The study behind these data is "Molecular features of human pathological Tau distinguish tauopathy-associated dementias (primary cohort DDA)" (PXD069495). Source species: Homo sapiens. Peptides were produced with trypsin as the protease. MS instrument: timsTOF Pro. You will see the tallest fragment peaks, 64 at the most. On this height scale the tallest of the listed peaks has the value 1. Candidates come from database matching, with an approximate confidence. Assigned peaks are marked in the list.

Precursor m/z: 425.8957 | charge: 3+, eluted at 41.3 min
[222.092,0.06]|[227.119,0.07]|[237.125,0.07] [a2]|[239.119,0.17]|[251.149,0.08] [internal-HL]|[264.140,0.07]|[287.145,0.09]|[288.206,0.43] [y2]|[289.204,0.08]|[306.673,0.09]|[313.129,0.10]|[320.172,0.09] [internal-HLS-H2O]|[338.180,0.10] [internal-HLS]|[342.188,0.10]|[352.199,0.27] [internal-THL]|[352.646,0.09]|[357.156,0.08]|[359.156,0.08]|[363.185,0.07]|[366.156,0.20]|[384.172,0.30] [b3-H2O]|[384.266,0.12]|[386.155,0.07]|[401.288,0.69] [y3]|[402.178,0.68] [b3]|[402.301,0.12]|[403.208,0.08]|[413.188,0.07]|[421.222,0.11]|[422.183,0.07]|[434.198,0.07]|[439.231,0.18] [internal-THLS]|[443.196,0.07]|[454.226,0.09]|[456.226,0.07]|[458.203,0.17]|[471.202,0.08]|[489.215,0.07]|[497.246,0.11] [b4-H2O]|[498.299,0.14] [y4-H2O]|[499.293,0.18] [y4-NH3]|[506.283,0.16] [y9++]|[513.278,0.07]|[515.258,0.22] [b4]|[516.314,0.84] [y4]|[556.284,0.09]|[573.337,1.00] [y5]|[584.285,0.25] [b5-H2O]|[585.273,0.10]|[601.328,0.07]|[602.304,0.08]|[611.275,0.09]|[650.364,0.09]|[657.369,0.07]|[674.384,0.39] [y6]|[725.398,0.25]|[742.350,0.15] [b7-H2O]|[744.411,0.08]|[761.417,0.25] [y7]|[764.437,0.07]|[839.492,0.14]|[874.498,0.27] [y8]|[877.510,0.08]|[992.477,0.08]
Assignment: YTHLSTGDLLR
Assignment confidence: confident
Other candidates: none
Mods: none; Share of listed intensity explained: 63%; Cleavages seen: 8 of 10; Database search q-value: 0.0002; Protein: Adenylate kinase isoenzyme 1 (AK1, P00568); Protein positions: 34-44; Protein's organism: Homo sapiens; Neutral mass: 1274.665 Da